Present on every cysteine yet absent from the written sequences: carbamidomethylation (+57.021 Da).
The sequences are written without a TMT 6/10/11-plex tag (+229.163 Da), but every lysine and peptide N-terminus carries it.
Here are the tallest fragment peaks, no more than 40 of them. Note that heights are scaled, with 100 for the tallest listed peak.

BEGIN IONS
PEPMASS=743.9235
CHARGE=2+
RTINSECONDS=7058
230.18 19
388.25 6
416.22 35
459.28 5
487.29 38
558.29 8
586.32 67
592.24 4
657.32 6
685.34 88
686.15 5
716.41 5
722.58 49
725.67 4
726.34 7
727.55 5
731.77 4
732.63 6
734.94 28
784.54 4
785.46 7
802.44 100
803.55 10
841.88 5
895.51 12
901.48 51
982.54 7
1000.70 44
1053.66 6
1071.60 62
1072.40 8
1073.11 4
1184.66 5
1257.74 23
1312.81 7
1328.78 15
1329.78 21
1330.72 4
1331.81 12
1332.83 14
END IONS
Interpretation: WAVVPISAMQR (99%)
PTMs: only the fixed ones
Elemental formula: C65[13C]4H112N17[15N]O16S
Calculated monoisotopic mass: 1485.8329 Da
Precursor error: -0.3 ppm
Explained intensity: 74%
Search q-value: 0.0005
From protein: Arf/Sar family (PAPYR_5737, A0ABQ8UMG8)
Location: 152-162
Species: Paratrimastix pyriformis
Residues whose order the peaks leave open: P5-I6, S7-A8
Fragment assignments: 592.24 is y5; 802.44 is y7; 901.48 is y8; 1000.70 is y9; 1071.60 is y10; 416.22 is b1; 487.29 is b2; 586.32 is b3; 685.34 is b4; 895.51 is b6; 1053.66 is b8; 1184.66 is b9; 1312.81 is b10; 784.54 is y7-H2O; 785.46 is y7-NH3; 388.25 is a1; 459.28 is a2; 558.29 is a3; 657.32 is a4; 734.94 is prec-H2O^2; 686.15 is b4 13C; 803.55 is y7 13C

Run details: The sample was obtained from Paratrimastix pyriformis. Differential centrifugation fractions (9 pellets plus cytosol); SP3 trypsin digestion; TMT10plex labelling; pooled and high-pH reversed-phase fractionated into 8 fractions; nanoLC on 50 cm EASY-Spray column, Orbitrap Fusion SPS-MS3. Digestion of the proteins employed trypsin. MS instrument: Orbitrap Fusion | fragmentation: CID. The fragment scans are low resolution (about ±0.5 m/z).